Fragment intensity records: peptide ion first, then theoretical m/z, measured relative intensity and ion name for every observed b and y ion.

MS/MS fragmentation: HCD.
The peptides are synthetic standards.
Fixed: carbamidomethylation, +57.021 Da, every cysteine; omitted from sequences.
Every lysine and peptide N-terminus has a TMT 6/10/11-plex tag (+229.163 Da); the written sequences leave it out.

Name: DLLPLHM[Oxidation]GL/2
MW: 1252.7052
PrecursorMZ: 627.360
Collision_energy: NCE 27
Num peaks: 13
336.16 38 y_3+
345.20 7 b_1+
458.28 8 b_2+
459.78 83 b_6++
473.22 33 y_4+
533.30 100 b_7++
561.81 32 b_8++
571.37 54 b_3+
668.42 6 b_4+
683.35 22 y_6+
781.50 54 b_5+
796.44 2 y_7+
918.56 22 b_6+

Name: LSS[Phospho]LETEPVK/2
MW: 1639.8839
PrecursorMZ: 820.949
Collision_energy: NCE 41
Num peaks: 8
343.25 68 b_1+
376.28 100 y_1+
430.29 37 b_2+
475.34 12 y_2+
572.40 84 y_3+
701.44 6 y_4+
802.49 8 y_5+
931.53 3 y_6+

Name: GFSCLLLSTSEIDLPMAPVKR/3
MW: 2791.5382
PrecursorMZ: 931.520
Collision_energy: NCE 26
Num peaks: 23
175.12 5 y_1+
364.75 4 y_4++
400.27 4 y_5++
514.32 29 y_7++
570.86 100 y_8++
628.37 6 y_9++
684.92 10 y_10++
728.50 9 y_4+
792.95 5 y_12++
794.41 19 b_5+
843.48 6 y_13++
886.99 9 y_14++
907.49 30 b_6+
1020.57 32 b_7+
1027.63 69 y_7+
1107.61 10 b_8+
1140.71 8 y_8+
1208.65 8 b_9+
1255.74 15 y_9+
1309.72 5 b_20++
1424.73 8 b_11+
1652.84 31 b_13+
1765.92 6 b_14+